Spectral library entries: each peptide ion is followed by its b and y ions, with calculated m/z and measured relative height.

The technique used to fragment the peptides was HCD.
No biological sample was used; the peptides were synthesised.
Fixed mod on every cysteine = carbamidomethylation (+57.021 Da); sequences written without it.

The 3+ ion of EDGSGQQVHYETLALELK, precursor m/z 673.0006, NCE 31
[147.113, 100] = y(1), [245.077, 11] = b(2),
[260.197, 54] = y(2), [343.726, 10] = y(6)²⁺,
[389.239, 34] = y(3), [502.324, 7] = y(4),
[540.303, 6] = y(9)²⁺, [573.361, 18] = y(5),
[608.832, 19] = y(10)²⁺, [658.366, 12] = y(11)²⁺,
[666.279, 2] = b(12)²⁺, [686.445, 19] = y(6),
[722.396, 18] = y(12)²⁺, [786.425, 4] = y(13)²⁺,
[787.492, 16] = y(7), [814.936, 46] = y(14)²⁺,
[858.452, 6] = y(15)²⁺, [879.402, 1] = b(16)²⁺,
[886.963, 17] = y(16)²⁺, [916.535, 4] = y(8),
[1079.598, 16] = y(9), [1216.657, 19] = y(10),
[1331.550, 2] = b(12)

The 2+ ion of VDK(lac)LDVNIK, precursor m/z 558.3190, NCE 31
[147.113, 42] = y(1), [215.103, 39] = b(2),
[260.197, 12] = y(2), [374.240, 27] = y(3),
[415.219, 43] = b(3), [451.271, 37] = y(7)²⁺,
[473.308, 25] = y(4), [485.266, 1] = b(8)²⁺,
[508.785, 12] = y(8)²⁺, [588.335, 72] = y(5),
[643.330, 13] = b(5), [701.419, 100] = y(6),
[742.398, 2] = b(6), [901.535, 36] = y(7),
[1016.562, 47] = y(8)

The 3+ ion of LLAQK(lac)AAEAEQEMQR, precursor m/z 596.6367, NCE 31
[175.119, 99] = y(1), [227.175, 47] = b(2),
[298.213, 3] = b(3), [303.178, 53] = y(2),
[313.697, 20] = b(5)²⁺, [346.163, 26] = y(5)²⁺,
[349.216, 9] = b(6)²⁺, [384.734, 18] = b(7)²⁺,
[410.685, 3] = y(6)²⁺, [426.271, 15] = b(4),
[434.218, 63] = y(3), [449.256, 17] = b(8)²⁺,
[484.774, 3] = b(9)²⁺, [549.295, 7] = b(10)²⁺,
[563.261, 88] = y(4), [626.387, 31] = b(5),
[691.319, 100] = y(5), [697.424, 37] = b(6),
[768.461, 43] = b(7), [781.367, 9] = y(13)²⁺,
[820.362, 83] = y(6), [891.399, 61] = y(7),
[897.504, 36] = b(8), [968.541, 18] = b(9),
[1020.441, 17] = y(8), [1091.479, 17] = y(9)

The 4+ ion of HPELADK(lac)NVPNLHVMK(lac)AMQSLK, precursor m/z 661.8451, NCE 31
[147.113, 7] = y(1), [235.119, 9] = b(2),
[260.197, 5] = y(2), [347.229, 4] = y(3),
[432.217, 2] = b(7)²⁺, [475.287, 2] = y(4),
[477.246, 3] = b(4), [489.238, 5] = b(8)²⁺,
[491.264, 1] = y(12)³⁺, [523.614, 1] = y(13)³⁺,
[538.772, 8] = b(9)²⁺, [548.283, 5] = b(5),
[606.328, 4] = y(5), [622.828, 2] = y(10)²⁺,
[661.357, 100] = y(16)³⁺, [663.310, 10] = b(6),
[677.365, 2] = y(6), [679.370, 3] = y(11)²⁺,
[723.378, 1] = y(18)³⁺, [736.392, 3] = y(12)²⁺,
[784.918, 25] = y(13)²⁺, [834.452, 4] = y(14)²⁺,
[836.438, 1] = y(21)³⁺, [863.426, 4] = b(7),
[877.481, 3] = y(7), [884.446, 1] = b(15)²⁺,
[891.474, 1] = y(15)²⁺, [977.469, 10] = b(8),
[1008.522, 11] = y(8), [1049.045, 1] = y(17)²⁺,
[1076.537, 1] = b(9), [1084.564, 1] = y(18)²⁺,
[1244.649, 3] = y(10), [1357.733, 1] = y(11),
[1471.776, 1] = y(12)

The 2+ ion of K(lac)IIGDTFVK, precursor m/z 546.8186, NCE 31
[147.113, 39] = y(1), [246.181, 6] = y(2),
[300.174, 3] = b(5)²⁺, [305.166, 5] = y(5)²⁺,
[314.207, 45] = b(2), [390.219, 3] = y(7)²⁺,
[393.250, 13] = y(3), [427.292, 7] = b(3),
[494.297, 13] = y(4), [599.340, 7] = b(5),
[609.324, 7] = y(5), [666.346, 39] = y(6),
[700.388, 8] = b(6), [779.430, 100] = y(7),
[847.456, 3] = b(7), [892.514, 25] = y(8)

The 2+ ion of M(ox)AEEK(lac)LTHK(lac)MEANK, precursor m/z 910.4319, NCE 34
[147.113, 50] = y(1), [219.080, 65] = b(2),
[261.156, 100] = y(2), [332.193, 69] = y(3),
[348.122, 78] = b(3), [461.235, 41] = y(4),
[477.165, 47] = b(4), [592.276, 39] = y(5),
[614.798, 21] = b(9)²⁺, [736.874, 23] = y(11)²⁺,
[792.392, 76] = y(6), [801.396, 24] = y(12)²⁺,
[929.451, 72] = y(7), [1030.499, 98] = y(8),
[1143.583, 56] = y(9), [1228.588, 19] = b(9),
[1343.699, 22] = y(10), [1472.741, 33] = y(11)

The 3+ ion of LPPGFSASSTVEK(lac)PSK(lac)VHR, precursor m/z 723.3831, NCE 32
[156.593, 1] = y(2)²⁺, [175.119, 33] = y(1),
[206.127, 1] = y(3)²⁺, [211.144, 27] = b(2),
[308.197, 1] = b(3), [312.178, 24] = y(2),
[365.218, 1] = b(4), [398.227, 22] = y(6)²⁺,
[411.246, 16] = y(3), [498.285, 13] = y(7)²⁺,
[562.807, 2] = y(8)²⁺, [611.362, 8] = y(4),
[612.341, 1] = y(9)²⁺, [698.394, 2] = y(5),
[757.388, 3] = b(8), [785.415, 5] = y(13)²⁺,
[795.447, 100] = y(6), [828.931, 3] = y(14)²⁺,
[844.420, 1] = b(9), [902.465, 2] = y(15)²⁺,
[930.976, 4] = y(16)²⁺, [979.503, 54] = y(17)²⁺,
[995.563, 20] = y(7), [997.515, 30] = b(18)²⁺,
[1044.536, 4] = b(11), [1124.606, 17] = y(8),
[1173.579, 5] = b(12), [1223.674, 2] = y(9),
[1324.722, 3] = y(10), [1373.695, 2] = b(13),
[1411.754, 6] = y(11), [1498.786, 3] = y(12),
[1569.823, 1] = y(13), [1656.855, 1] = y(14)